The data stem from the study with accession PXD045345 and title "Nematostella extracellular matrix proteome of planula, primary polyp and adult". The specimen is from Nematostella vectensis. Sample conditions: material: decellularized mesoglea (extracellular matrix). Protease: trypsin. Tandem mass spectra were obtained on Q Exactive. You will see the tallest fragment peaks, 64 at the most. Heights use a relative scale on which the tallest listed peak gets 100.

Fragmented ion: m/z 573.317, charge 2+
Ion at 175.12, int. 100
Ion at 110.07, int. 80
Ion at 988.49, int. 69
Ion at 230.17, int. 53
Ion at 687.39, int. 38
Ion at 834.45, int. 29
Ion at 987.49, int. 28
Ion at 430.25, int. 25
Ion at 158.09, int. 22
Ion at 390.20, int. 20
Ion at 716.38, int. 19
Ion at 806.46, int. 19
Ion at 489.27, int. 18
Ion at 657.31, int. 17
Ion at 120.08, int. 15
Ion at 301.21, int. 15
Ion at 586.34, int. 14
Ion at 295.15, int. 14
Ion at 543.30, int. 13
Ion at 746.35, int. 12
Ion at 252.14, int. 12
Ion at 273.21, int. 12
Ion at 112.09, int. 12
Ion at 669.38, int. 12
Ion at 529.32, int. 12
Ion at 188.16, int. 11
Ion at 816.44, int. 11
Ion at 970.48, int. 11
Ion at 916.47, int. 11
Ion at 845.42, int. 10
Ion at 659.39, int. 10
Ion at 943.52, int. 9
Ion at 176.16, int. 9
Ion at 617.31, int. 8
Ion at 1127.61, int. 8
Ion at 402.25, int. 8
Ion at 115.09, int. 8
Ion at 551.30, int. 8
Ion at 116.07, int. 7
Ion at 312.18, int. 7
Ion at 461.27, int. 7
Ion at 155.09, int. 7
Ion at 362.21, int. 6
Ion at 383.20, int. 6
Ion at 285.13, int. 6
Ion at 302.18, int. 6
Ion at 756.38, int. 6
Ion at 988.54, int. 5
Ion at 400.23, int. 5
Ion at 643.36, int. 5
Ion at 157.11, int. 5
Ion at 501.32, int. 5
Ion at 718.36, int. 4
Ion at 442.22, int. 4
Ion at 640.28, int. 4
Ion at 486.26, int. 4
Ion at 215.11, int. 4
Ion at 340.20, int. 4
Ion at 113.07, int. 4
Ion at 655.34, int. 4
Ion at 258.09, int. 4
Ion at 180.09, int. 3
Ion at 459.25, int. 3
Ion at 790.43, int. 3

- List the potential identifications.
  [TMT6plex]-AEVGTFHR [99%]

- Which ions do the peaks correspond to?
  y1: 175.12
Imm-H: 110.07
tag ion: 230.17
b5: 687.39
b6: 834.45
b2: 430.25
y1-17: 158.09
y6: 716.38
a6: 806.46
Imm-F: 120.08
b1: 301.21
b4: 586.34
y2-17: 295.15
a1: 273.21
Imm-R-17: 112.09
b5-18: 669.38
b3: 529.32
b6-18: 816.44
y7: 845.42
a5: 659.39
y5: 617.31
a2: 402.25
y2: 312.18
internal FH: 285.13
y1-18: 157.11
a3: 501.32
y3-17: 442.22
b7^2: 486.26
y3: 459.25

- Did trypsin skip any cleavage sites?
  Count: 0.

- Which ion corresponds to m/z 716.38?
  At m/z 716.38 the ion is y6, which denotes the last 6 residues (VGTFHR), charge 1+.

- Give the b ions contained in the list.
  b1, b2, b3, b4, b5, b6 and b7.